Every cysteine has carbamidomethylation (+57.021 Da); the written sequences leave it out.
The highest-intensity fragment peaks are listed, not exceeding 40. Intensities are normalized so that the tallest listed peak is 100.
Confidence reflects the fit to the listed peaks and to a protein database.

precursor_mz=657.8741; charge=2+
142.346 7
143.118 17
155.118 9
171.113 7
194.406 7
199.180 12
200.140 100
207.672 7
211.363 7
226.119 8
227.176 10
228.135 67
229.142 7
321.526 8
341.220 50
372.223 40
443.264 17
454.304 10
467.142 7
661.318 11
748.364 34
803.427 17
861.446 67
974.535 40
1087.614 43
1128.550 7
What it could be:
1) NILILSW[Dioxidation]APQK, strong, 90%
Elemental formula: C61H99N15O17 | Monoisotopic mass: 1313.7343 Da | Mass error: -0.5 ppm | Explained intensity: 81% | Bond coverage: 6 of 10 | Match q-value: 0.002 | Precursor neutral mass: 1313.734 Da | Order not shown by the fragments: N1-I2, S6-W7, P9-K11
Peaks accounted for:
ion	m/z
a2	200.140
b2	228.135
y7	861.446
b3	341.220
y9	1087.614
y3	372.223
y8	974.535
y6	748.364
y4	443.264
int IL-CO	199.180
int IL	227.176
b4	454.304
int PQ	226.119

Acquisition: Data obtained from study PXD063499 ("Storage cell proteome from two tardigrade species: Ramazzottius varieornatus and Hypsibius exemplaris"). The study's record names Ramazzottius varieornatus and Hypsibius exemplaris. The sample: material: storage cells; treatment: starved 48 h. The proteins underwent trypsin digestion. Acquisition details: instrument Orbitrap Exploris 480, fragmentation HCD.